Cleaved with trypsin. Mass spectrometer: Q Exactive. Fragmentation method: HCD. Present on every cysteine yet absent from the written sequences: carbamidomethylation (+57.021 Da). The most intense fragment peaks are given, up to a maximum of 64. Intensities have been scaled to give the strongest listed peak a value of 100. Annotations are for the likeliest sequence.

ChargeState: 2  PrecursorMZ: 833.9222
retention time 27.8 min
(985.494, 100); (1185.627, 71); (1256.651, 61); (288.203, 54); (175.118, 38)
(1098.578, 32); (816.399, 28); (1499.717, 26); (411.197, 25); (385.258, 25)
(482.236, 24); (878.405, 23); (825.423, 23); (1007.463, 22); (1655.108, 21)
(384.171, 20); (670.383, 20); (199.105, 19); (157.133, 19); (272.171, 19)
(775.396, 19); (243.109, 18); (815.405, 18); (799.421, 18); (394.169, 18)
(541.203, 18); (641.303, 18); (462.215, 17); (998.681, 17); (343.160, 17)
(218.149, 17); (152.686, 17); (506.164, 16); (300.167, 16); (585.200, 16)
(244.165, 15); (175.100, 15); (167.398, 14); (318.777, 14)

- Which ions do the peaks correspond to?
  175.118 is y(1)+, 243.109 is int NQ, 272.171 is y(2)+, 385.258 is y(3)+, 394.169 is b(4)-NH3+, 411.197 is b(4)+, 482.236 is b(5)+, 670.383 is y(6)+, 799.421 is y(7)+, 825.423 is precursor-NH3++, 985.494 is y(9)+, 1098.578 is y(10)+, 1185.627 is y(11)+, 1256.651 is y(12)+

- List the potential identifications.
  APNQASLGEEGIDLPR, high

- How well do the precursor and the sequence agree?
  Theoretical m/z 833.9234; mass error -1.4 ppm.

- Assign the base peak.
  That's y(9)+ at m/z 985.494, in other words the last 9 residues (GEEGIDLPR), charge 1+.